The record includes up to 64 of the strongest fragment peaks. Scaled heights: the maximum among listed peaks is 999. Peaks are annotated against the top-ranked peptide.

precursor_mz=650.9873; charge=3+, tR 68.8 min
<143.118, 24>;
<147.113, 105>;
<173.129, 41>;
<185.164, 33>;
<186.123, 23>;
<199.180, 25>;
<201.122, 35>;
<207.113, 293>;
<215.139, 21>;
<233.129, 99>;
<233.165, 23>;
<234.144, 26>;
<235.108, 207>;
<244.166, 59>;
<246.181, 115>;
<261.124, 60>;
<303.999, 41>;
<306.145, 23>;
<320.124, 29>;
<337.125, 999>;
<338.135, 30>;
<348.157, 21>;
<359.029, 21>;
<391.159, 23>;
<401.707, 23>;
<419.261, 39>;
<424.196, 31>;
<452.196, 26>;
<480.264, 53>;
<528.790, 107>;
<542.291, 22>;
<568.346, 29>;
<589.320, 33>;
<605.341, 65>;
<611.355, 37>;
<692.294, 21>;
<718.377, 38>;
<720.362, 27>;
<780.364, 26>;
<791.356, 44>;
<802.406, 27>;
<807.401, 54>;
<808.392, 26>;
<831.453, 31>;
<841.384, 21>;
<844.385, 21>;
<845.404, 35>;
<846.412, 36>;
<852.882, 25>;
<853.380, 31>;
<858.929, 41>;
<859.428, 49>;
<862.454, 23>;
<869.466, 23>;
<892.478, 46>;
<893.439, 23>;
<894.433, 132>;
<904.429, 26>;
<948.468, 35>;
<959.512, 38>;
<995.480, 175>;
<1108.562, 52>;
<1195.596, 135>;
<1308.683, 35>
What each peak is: {"147.113": "y1", "234.144": "y2", "419.261": "y3", "605.341": "y4", "720.362": "y5", "807.401": "y6", "894.433": "y7", "995.480": "y8", "1108.562": "y9", "1195.596": "y10", "1308.683": "y11", "858.929": "y15 2+", "235.108": "b2", "306.145": "b3", "207.113": "a2", "320.124": "internal SSY-H2O", "338.135": "internal SSY", "859.428": "y15 2+ M+1"}
Putative peptide: YAASSYLSLTSSDWK[+57.0215]SK
Conf.: probable, 90%
Other possibilities: -
Formula: C87H131N21O30
Theoretical neutral mass: 1949.9371 Da
Error: +1.5 ppm
Intensity explained: 37%
Backbone bonds with an ion: 13 of 16
Order not shown by the fragments: Y1-A2, S4-Y6

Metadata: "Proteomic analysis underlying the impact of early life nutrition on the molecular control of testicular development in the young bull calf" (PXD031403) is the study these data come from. Taxon: Bos taurus. Conditions of this sample: material: testes parenchyma. Enzyme: trypsin. Fragment spectra were generated by HCD and measured on Q Exactive.